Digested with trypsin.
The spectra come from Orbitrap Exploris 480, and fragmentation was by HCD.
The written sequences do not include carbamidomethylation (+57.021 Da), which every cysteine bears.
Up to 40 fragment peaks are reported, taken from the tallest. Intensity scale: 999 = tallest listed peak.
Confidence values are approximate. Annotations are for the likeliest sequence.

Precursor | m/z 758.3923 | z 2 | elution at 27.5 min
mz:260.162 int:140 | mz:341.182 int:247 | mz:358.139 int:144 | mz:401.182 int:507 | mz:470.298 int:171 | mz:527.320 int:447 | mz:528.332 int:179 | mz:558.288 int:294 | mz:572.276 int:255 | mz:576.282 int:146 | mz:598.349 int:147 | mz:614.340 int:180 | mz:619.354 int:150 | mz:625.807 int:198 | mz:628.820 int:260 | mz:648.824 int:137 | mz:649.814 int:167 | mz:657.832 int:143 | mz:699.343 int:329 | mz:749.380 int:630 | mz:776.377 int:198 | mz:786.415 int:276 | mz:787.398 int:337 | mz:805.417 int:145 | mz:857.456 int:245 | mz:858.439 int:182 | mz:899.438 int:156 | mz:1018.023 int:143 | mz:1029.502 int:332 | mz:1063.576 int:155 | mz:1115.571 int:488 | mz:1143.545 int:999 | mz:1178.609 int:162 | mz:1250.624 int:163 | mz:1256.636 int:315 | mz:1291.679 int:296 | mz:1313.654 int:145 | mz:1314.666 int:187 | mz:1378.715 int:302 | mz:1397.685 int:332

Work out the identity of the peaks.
[(260.162, "y3 +GAL"), (470.298, "b4"), (598.349, "b5 +Q"), (786.415, "b7 +GM"), (857.456, "b8 +A"), (1029.502, "b10 +GD"), (1143.545, "b11 +N"), (572.276, "b11^2"), (1256.636, "b12 +I"), (628.820, "b12^2"), (1313.654, "b13 +G"), (648.824, "b13-NH3^2"), (749.380, "parent-H2O^2"), (358.139, "int. AGDN"), (1314.666, "b13 13C")]

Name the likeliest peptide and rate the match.
KLLDQGMAGDNIGAL (prob. 99%)